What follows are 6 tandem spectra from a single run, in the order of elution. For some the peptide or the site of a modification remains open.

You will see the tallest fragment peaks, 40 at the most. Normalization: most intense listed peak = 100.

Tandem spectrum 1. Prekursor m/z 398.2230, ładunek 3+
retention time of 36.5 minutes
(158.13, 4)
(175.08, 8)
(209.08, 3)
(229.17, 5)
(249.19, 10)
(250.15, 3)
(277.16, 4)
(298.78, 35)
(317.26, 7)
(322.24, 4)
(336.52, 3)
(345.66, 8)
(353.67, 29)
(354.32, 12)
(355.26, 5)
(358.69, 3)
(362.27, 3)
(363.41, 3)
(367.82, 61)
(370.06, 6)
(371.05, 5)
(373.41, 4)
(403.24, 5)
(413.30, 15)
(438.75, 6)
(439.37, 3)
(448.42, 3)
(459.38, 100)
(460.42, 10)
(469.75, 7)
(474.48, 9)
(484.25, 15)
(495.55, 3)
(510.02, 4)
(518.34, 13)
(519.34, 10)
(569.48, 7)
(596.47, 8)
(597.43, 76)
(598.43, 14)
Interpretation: (fo)-RLDALHAAAAR, probability 0.80 or something else, probability 0.20
Observed mass: 1191.647 Da
Fragment matches: 158.13: y1-NH3 | 175.08: y1 | 229.17: y2-NH3 | 298.78: y6^2 | 317.26: y3 | 367.82: b6^2 | 413.30: b3 | 448.42: y9^2 | 459.38: y5 | 460.42: y5+i | 474.48: b9^2 | 484.25: b4 | 510.02: b10^2 | 596.47: y6 | 597.43: b5 | 598.43: b5+i

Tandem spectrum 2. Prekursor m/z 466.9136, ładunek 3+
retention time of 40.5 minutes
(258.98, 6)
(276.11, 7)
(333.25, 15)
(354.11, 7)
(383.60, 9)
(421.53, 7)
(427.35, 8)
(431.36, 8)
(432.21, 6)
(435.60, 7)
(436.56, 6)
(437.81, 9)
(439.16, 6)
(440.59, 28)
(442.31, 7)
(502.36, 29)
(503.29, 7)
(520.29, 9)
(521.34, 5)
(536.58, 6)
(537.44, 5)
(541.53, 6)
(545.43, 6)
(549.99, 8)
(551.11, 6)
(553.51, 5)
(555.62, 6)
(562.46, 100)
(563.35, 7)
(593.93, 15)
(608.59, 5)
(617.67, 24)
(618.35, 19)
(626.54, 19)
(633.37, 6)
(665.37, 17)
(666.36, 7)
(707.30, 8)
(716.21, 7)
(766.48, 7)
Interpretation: FQDEITYGLK(cam)K, probability 0.65 or FQDEITYGLKK(cam), probability 0.05 or something else, probability 0.30
Observed mass: 1397.719 Da
Fragment matches for the first candidate: 276.11: b2 | 333.25: y5^2 | 383.60: y6^2 | 427.35: y3-H2O | 431.36: y7-H2O^2 | 440.59: y7^2 or b7-H2O^2 | 502.36: y4 | 520.29: b4 | 562.46: y9^2 | 626.54: y10^2 | 633.37: b5 | 665.37: y5 | 666.36: y5+i | 766.48: y6

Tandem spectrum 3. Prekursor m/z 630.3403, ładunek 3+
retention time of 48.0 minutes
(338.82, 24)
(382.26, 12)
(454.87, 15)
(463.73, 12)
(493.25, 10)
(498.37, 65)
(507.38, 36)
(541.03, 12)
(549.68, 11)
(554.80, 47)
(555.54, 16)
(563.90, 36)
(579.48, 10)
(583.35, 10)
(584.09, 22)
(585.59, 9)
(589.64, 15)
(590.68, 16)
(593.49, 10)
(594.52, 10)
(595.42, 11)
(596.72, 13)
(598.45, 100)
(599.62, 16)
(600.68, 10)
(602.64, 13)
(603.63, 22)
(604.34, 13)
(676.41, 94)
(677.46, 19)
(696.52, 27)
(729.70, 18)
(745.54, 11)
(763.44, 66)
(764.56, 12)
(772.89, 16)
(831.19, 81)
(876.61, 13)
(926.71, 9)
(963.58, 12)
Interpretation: IRH(cam)VISYSLSPFEQR, probability 0.50 or (cam)-IRHVISYSLSPFEQR, probability 0.10 or something else, probability 0.40
Observed mass: 1887.999 Da
Fragment matches for the first candidate: 382.26: b6^2 or y6^2 | 454.87: b7-H2O^2 | 463.73: b7^2 | 498.37: b8-H2O^2 | 507.38: b8^2 | 554.80: b9-H2O^2 or y9-H2O^2 | 563.90: y9^2 or b9^2 | 579.48: y4 | 598.45: b10-H2O^2 or y10-H2O^2 | 676.41: y5 | 677.46: y5+i | 729.70: b12^2 | 745.54: b6-H2O or y6-H2O | 763.44: y6 | 764.56: y6+i | 876.61: y7 | 926.71: b7 | 963.58: y8

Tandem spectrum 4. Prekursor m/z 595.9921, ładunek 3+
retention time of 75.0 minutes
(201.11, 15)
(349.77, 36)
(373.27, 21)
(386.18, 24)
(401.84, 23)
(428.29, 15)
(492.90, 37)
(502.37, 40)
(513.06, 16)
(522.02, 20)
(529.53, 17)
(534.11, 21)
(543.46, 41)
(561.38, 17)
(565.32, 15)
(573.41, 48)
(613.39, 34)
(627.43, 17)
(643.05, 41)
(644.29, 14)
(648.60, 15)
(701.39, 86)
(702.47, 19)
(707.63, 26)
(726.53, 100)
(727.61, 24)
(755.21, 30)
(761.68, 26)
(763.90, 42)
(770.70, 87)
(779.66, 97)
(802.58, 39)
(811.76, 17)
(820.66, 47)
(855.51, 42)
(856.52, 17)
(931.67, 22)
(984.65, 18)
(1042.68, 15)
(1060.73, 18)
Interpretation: DIN(deam)RLLEETQAELLK, probability 0.95
Backbone bonds with an ion: 11 of 14
Observed mass: 1784.954 Da
Fragment matches: 201.11: a2 | 373.27: y3 | 401.84: y7^2 | 428.29: b7^2 | 492.90: b8^2 | 502.37: y4 | 522.02: y9-H2O^2 | 543.46: b9^2 | 573.41: y5 | 613.39: b5 | 643.05: b11^2 | 701.39: y6 | 702.47: y6+i | 707.63: b12^2 | 726.53: b6 | 727.61: b6+i | 763.90: b13^2 | 779.66: y13^2 | 802.58: y7 | 811.76: b14-H2O^2 | 820.66: b14^2 | 855.51: b7 | 856.52: b7+i | 931.67: y8 | 984.65: b8 | 1060.73: y9

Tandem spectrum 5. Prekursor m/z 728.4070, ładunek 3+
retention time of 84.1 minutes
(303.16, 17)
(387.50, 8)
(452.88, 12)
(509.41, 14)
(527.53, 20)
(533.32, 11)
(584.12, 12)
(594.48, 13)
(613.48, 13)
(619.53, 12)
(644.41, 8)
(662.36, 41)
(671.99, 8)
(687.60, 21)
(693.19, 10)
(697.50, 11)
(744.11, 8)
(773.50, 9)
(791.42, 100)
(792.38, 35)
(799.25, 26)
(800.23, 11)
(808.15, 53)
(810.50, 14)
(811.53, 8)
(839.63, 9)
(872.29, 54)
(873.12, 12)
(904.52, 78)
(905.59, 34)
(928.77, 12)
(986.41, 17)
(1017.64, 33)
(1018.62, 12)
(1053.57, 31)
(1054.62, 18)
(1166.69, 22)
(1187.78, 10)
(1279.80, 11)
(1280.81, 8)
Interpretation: (fo)-LADLKQLWGLLIEETEKR, probability 0.85 or something else, probability 0.15
Backbone bonds with an ion: 14 of 17
Observed mass: 2182.199 Da
Fragment matches: 303.16: y2 | 452.88: y7^2 or y11-H2O^3 | 509.41: y8^2 | 527.53: b9^2 | 533.32: y4 | 584.12: b10^2 | 594.48: y10^2 | 619.53: y15^3 | 644.41: y5-H2O | 662.36: y5 | 687.60: y11^2 | 697.50: b6 | 744.11: y12^2 | 773.50: y6-H2O | 791.42: y6 | 792.38: y6+i | 808.15: y13^2 | 810.50: b7 | 811.53: b7+i | 872.29: y14^2 | 904.52: y7 | 905.59: y7+i | 928.77: y15^2 | 986.41: y16^2 | 1017.64: y8 | 1018.62: y8+i | 1053.57: b9 | 1054.62: b9+i | 1166.69: b10 | 1187.78: y10 | 1279.80: b11 | 1280.81: b11+i

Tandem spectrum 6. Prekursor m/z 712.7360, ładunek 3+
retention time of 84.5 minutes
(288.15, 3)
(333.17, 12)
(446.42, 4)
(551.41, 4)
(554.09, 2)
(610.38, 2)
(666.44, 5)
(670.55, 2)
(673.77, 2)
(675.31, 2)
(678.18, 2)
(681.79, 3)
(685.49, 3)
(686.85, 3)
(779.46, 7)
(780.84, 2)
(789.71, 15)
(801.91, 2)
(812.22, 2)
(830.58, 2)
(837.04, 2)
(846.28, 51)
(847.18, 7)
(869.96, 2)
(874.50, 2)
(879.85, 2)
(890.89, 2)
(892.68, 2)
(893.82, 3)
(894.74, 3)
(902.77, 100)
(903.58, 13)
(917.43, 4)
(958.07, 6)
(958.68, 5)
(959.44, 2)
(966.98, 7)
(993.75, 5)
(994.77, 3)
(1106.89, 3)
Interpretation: (cam)-FQILNDEIITILDKYLK, probability 0.70 or something else, probability 0.30
Observed mass: 2135.186 Da
Fragment matches: 333.17: b2 | 446.42: b3 | 551.41: y4 | 554.09: y9^2 | 610.38: y10^2 | 666.44: y5 | 779.46: y6 | 789.71: y13^2 | 846.28: y14^2 | 874.50: y7-H2O | 892.68: y7 | 902.77: y15^2 | 917.43: b7 | 993.75: y8 | 994.77: y8+i | 1106.89: y9

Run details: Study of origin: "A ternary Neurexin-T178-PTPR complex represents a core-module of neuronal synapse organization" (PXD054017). Organisms in this study: Mus musculus and Rattus norvegicus. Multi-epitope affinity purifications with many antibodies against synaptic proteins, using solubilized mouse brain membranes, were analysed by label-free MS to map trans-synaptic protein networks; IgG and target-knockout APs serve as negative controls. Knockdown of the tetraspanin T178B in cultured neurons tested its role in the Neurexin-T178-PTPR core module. Recorded for this sample: material: brain membrane fraction; treatment: affinity purification with anti-RTN4R; method: Orbitrap Elite, CID top10. Proteolytic enzyme: trypsin. Fragment tolerance: 0.5 m/z.